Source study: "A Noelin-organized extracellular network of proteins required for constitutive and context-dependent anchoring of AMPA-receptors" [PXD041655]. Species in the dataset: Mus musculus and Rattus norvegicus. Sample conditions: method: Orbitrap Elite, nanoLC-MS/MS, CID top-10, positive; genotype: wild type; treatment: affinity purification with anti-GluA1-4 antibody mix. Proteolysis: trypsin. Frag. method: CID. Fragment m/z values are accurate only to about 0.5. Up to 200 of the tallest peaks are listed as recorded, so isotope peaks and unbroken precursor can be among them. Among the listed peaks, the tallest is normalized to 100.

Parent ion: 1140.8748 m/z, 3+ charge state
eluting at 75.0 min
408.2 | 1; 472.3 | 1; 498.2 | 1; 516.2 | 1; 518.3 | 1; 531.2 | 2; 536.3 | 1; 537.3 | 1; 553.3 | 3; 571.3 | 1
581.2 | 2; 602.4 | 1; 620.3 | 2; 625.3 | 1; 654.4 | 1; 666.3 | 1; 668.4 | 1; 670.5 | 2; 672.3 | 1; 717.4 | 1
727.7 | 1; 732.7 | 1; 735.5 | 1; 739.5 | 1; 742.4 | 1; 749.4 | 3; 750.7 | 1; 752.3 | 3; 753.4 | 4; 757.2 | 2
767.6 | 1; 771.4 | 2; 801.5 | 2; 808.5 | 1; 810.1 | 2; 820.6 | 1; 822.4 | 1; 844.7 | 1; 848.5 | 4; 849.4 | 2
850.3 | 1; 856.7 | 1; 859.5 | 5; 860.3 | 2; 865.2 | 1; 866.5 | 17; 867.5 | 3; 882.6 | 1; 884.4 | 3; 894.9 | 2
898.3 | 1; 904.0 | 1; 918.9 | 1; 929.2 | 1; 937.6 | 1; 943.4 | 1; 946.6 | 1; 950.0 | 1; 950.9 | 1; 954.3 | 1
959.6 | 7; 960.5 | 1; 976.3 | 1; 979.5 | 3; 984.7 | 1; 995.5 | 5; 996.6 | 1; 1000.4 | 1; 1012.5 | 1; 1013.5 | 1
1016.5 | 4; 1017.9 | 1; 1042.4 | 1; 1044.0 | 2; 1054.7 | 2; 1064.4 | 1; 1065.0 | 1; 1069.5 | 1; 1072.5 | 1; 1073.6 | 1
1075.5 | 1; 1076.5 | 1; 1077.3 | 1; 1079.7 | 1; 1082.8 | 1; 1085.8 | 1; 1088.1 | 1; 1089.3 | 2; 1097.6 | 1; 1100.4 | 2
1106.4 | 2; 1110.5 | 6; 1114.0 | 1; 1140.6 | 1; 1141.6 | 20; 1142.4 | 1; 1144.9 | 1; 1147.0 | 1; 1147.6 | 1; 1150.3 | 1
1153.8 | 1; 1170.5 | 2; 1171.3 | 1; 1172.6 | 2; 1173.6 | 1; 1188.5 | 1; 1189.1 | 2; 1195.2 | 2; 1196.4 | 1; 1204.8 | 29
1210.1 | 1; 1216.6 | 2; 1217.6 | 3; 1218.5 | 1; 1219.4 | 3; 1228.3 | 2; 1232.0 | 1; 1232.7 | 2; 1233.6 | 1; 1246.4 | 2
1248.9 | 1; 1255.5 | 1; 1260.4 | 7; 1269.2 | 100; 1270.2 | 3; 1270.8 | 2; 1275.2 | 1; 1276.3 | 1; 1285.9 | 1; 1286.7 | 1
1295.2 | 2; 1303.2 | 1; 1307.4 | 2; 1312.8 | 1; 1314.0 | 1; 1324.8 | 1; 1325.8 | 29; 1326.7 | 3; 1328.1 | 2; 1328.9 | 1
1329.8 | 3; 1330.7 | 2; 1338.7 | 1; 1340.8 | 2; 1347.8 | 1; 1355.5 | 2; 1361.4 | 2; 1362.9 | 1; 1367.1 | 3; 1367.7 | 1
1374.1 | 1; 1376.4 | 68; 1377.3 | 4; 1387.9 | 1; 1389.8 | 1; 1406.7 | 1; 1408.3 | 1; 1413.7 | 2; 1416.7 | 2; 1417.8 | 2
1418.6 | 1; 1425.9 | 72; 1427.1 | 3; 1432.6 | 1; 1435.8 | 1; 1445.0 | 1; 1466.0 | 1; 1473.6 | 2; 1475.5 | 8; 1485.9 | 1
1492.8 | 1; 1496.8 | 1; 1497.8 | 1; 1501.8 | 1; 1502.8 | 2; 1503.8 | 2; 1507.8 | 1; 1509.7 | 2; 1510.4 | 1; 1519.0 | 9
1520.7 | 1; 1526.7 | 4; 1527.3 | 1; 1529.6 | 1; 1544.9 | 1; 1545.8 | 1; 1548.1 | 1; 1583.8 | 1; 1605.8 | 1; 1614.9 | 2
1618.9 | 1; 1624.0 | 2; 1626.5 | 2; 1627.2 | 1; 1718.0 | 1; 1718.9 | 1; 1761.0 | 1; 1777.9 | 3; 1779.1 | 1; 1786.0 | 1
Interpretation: GVVESVVTIEDDFITVVQT[+27.9949]TTDEGESGSHSVR
How sure: very weak
Close rivals: GVVESVVTIEDDFITVVQTTTDEGES[+27.9949]GSHSVR [very weak]; GVVESVVTIEDDFITVVQTT[+27.9949]TDEGESGSHSVR [very weak]
Precursor neutral mass: 3419.603 Da
Interpreted peaks under the best match: 553.3 b6-18, 753.4 b8-18, 771.4 b8, 859.5 y16^2, 866.5 b9-18, 867.5 b9-18 isotope, 959.6 y18^2, 995.5 b10-18, 996.6 b10-18 isotope, 1110.5 b11-18, 1204.8 y22^2, 1269.2 y23^2, 1325.8 y24^2, 1367.1 y25-18^2, 1376.4 y25^2, 1416.7 y26-18^2, 1425.9 y26^2, 1475.5 y27^2, 1519.0 y28^2